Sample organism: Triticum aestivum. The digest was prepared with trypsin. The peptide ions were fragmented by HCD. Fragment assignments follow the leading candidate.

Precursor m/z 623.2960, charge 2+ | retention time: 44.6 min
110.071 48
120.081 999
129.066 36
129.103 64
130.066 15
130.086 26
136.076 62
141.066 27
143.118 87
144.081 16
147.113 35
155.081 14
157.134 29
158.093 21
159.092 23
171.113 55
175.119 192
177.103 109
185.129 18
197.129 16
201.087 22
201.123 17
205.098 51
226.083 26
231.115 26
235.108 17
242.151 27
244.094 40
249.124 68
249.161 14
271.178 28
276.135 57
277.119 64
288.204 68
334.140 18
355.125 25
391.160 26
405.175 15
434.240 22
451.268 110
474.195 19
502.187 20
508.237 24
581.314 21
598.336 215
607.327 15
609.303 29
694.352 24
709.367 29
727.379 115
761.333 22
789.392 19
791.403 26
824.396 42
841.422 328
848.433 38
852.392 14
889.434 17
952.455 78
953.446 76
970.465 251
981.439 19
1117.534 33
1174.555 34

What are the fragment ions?
175.119 y1+ +R | 288.204 y2+ +L | 451.268 y3+ +Y | 598.336 y4+ +F | 727.379 y5+ +E | 841.422 y6+ +N | 970.465 y7+ +E | 1117.534 y8+ +F | 1174.555 y9+ +G | 129.066 b2+ +AG | 276.135 b3+ +F | 405.175 b4+ +E | 158.093 y1-NH3+ | 271.178 y2-NH3+ | 434.240 y3-NH3+ | 581.314 y4-NH3+ | 709.367 y5-H2O+ | 824.396 y6-NH3+ | 952.455 y7-H2O+ | 953.446 y7-NH3+ | 177.103 int(GF-CO) | 205.098 int(GF) | 226.083 int(EN-H2O) | 244.094 int(EN) | 249.124 int(FE-CO) | 277.119 int(FE) | 334.140 int(GFE) | 391.160 int(FEN) | 120.081 immonium F | 136.076 immonium Y

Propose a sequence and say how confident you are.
{"AGFENEFYLR": "99%"}
Apparently also in the isolation window: VSDHGLPTLVGPSFSPTR, charge 3, m/z 623.00; its peaks: 609.303 b6+ | 694.352 y6+ | 791.403 y7+ | 848.433 y8+